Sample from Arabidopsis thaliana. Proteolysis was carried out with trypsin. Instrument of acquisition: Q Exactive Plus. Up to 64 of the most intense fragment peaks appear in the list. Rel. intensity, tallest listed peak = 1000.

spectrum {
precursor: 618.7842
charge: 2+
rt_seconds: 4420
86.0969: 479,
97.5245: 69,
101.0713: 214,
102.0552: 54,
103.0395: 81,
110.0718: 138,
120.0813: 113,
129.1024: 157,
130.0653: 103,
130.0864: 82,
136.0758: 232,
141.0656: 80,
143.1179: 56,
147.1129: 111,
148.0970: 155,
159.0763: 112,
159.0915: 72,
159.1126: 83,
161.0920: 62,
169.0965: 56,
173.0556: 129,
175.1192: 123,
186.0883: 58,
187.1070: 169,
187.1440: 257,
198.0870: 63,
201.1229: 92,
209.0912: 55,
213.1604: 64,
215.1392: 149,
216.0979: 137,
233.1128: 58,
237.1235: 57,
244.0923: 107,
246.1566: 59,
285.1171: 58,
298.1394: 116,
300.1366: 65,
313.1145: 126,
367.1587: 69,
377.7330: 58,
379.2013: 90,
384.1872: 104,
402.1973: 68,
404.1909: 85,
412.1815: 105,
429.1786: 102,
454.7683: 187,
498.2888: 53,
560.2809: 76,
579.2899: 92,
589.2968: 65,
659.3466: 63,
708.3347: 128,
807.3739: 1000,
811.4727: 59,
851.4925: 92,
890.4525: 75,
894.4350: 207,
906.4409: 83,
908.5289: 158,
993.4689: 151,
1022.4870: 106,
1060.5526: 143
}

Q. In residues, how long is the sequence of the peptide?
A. A total of 12 residues.

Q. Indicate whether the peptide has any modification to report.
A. Affirmative: deamidation on N2.

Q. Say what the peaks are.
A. y(1) +K 147.1129, y(3) +MT 379.2013, y(7) 807.3739, y(7)++ 404.1909, y(8) +V 906.4409, y(9) +S 993.4689, b(2) +GN[Deamidated] 173.0556, b(3) +A 244.0923, y(1)-H2O 129.1024, y(1)-NH3 130.0864, b(4)-H2O 313.1145, b(5)-H2O 412.1815, a(3) 216.0979, internal-PAM 300.1366, internal-PAME 429.1786, immonium E 102.0552

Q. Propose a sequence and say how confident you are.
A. GN[Deamidated]ASVPAMEMTK, 98%

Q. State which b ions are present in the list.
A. b2 and b3.

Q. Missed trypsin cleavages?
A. Zero missed sites.

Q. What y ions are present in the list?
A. y1, y3, y7, y8 and y9.

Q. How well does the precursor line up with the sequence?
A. Theory gives m/z 618.7836; the error is then +1.0 ppm.